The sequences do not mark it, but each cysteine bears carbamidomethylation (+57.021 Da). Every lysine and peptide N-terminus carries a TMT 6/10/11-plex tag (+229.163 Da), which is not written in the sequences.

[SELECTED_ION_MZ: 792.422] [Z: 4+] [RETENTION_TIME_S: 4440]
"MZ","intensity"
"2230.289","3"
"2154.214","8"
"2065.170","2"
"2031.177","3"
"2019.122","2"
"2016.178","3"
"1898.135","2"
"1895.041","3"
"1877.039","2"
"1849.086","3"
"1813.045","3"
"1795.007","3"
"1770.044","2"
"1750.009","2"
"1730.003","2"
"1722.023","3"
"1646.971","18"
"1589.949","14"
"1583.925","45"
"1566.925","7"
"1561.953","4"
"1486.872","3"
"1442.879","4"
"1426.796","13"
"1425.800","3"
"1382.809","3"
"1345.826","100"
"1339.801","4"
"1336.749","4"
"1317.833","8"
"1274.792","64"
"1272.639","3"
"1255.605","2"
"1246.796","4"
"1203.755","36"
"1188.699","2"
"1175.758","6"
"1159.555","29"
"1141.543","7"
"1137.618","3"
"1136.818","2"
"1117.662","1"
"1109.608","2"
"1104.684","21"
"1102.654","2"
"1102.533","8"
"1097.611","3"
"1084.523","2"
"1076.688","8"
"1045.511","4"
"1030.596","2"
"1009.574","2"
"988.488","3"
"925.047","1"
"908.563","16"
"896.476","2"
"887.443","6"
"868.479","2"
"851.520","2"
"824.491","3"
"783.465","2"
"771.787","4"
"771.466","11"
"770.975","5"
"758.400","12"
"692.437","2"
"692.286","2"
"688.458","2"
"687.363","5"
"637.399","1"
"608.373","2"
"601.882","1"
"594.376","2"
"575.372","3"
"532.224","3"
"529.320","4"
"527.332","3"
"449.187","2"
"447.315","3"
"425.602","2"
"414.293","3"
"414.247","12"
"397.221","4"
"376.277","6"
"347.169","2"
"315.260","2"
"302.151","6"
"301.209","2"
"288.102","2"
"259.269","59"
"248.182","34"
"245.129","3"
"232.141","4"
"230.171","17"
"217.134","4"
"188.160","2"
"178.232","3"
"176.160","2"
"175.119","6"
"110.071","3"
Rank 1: YSAKPVVAAPFGM(+15.99)TLGGGTEACLPAAR
Certainty: 99%
PTMs: oxidation on M13
Elemental formula: C135[13C]8H230N34[15N]2O40S2
Intensity explained: 59%
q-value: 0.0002
Protein match: Probable 3-hydroxyacyl-CoA dehydrogenase (fadN, O32178)
Residues: 570-596
Observed mass: 3165.659 Da
Annotation: 175.119 y1; 217.134 internal-PF-CO; 230.171 intact tag; 245.129 internal-PF; 302.151 internal-PFG; 397.221 y4-NH3; 414.247 y4; 449.187 internal-PFGM(+15.99); 527.332 y5; 687.363 y6; 758.400 y7; 887.443 y8; 896.476 y25+++; 908.563 b4; 988.488 y9; 1045.511 y10; 1076.688 a6; 1084.523 y11-H2O; 1102.533 y11; 1104.684 b6; 1141.543 y12-H2O; 1159.555 y12; 1175.758 a7; 1203.755 b7; 1246.796 a8; 1255.605 y13-NH3; 1272.639 y13; 1274.792 b8; 1317.833 a9; 1345.826 b9; 1442.879 b10; 1561.953 a11; 1589.949 b11; 1646.971 b12; 1730.003 b13-CH4SO; 1877.039 b14-H2O; 1895.041 b14; 2065.170 b16

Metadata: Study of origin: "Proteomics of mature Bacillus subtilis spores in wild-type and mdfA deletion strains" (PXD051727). The sample originates from Bacillus subtilis PY79. Recorded for this sample: strain: PY79; material: mature spores; extract: high pH reversed-phase peptide fraction; fraction: 7. Proteins were proteolysed with trypsin. Acquisition was done on Orbitrap Fusion.